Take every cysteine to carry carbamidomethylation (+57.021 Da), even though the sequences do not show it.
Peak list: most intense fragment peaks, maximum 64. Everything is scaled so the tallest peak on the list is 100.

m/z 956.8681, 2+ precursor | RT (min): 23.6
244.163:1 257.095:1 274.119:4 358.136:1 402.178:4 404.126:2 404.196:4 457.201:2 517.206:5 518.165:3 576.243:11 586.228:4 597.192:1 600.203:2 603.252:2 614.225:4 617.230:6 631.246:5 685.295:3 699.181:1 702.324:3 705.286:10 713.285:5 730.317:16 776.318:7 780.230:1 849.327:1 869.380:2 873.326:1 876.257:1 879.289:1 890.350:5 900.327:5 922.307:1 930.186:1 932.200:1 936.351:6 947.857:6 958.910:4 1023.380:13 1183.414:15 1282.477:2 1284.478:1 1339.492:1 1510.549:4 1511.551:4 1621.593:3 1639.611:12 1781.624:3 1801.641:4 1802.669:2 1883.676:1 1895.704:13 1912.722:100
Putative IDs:
* ICQDNVCSCAEGDCPK | 0.99
Modifications: only the fixed ones
Formula: C72H117N23O30S4
Calculated mass: 1911.7220 Da
Precursor error: -0.2 ppm
Matched intensity: 81%
Backbone bonds with an ion: 13 of 15
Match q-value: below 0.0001
Order not fixed by the main ion series: G12-D13, P15-K16
Annotated peaks: [(244.163, "y2"), (274.119, "b2"), (358.136, "internal QDN"), (402.178, "b3"), (404.196, "y3"), (457.201, "internal QDNV"), (517.206, "b4"), (518.165, "internal CQDN"), (576.243, "y5"), (603.252, "a5"), (614.225, "b5-17"), (631.246, "b5"), (702.324, "a6"), (705.286, "y6"), (713.285, "b6-17"), (730.317, "b6"), (776.318, "y7"), (873.326, "b7-17"), (890.350, "b7"), (900.327, "y15^2+"), (936.351, "y8"), (947.857, "parent-18^2+"), (1023.380, "y9"), (1183.414, "y10"), (1282.477, "y11"), (1511.551, "y13"), (1621.593, "y14-18"), (1639.611, "y14"), (1781.624, "y15-18"), (1912.722, "parent")]

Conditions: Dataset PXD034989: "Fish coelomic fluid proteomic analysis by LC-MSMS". Enzyme: trypsin. Acquired on timsTOF Pro.